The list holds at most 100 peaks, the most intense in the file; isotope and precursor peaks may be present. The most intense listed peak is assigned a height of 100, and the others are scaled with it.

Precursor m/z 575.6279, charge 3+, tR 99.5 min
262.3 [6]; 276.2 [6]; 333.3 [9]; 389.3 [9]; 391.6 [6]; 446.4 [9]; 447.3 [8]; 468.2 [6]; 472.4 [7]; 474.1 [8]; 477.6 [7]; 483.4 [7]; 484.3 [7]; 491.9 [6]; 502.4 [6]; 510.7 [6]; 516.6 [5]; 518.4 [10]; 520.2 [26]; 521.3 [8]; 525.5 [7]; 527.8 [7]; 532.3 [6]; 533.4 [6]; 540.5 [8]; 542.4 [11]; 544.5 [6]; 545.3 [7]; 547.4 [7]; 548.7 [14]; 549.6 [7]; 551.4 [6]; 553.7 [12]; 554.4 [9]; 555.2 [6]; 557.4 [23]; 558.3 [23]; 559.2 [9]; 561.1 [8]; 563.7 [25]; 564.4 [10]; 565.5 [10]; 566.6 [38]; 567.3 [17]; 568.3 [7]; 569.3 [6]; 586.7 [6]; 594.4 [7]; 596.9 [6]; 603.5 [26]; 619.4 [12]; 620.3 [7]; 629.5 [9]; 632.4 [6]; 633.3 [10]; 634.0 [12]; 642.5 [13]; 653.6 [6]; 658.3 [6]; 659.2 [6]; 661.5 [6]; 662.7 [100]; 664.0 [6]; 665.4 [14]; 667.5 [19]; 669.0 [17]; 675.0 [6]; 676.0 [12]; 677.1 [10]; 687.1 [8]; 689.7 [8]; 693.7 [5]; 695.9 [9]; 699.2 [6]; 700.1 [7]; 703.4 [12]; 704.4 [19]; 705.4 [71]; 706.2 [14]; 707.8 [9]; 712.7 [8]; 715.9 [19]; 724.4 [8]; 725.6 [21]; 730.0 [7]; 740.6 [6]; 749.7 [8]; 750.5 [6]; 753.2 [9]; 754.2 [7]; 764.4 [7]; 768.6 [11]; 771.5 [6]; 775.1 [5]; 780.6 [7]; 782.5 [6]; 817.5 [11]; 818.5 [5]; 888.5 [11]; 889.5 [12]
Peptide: KPEIMSDAAYVMLTR
Chance of being right: 99%
Alternatives: none in contention
Modifications: none | Formula: C75H125N19O23S2 | Backbone bonds with an ion: 6 of 14 | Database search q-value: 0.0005 | Measured neutral mass: 1723.862 Da | Residues the ladder does not order: K1-I4, M5-A9, T14-R15
Peak labels: 276.2 y2, 389.3 y3, 619.4 y5, 782.5 y6, 629.5 y11++, 468.2 b4, 553.7 b10++, 603.5 b11++, 669.0 b12++, 725.6 b13++, 520.2 y4 or y9++

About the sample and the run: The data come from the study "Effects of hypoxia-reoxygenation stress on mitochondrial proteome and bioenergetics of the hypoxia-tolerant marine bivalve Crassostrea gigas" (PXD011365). The sample derives from Magallana gigas. Recorded for this sample: material: gill mitochondria; extract: phosphoprotein-enriched mitochondrial proteins. Proteolysis was carried out with trypsin. Fragmentation was carried out by CID. Fragment m/z values are accurate only to about 0.5.